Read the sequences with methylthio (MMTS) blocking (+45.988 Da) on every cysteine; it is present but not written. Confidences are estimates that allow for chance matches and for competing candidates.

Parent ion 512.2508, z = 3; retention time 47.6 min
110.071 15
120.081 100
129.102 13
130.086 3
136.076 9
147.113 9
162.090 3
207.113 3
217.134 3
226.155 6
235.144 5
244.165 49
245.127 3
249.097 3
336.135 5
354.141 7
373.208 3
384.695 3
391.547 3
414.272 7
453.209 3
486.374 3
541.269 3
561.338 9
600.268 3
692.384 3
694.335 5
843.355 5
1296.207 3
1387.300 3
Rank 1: FSEHVNEMFGLPK (confident, 99%)
PTMs: none
Formula: C70H103N17O20S
Theoretical neutral mass: 1533.7286 Da
Cleavages seen: 7 of 12
Precursor neutral mass: 1533.731 Da
Order not fixed by the main ion series: S2-V5, N6-E7, G10-L11
Annotation: imm(F) 120.081 | y2 244.165 | imm(H) 110.071 | y1-H2O 129.102 | y1 147.113 | y5 561.338 | y4 414.272 | internal SEH 354.141 | y2-H2O 226.155 | internal MFG 336.135 | b7 843.355 | y12++ 694.335 | b5 600.268 | a2 207.113 | internal SEHV 453.209 | y6 692.384 | y1-NH3 130.086

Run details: The origin of the sample is Diaphorina citri. Enzyme: trypsin. MS used: Q Exactive.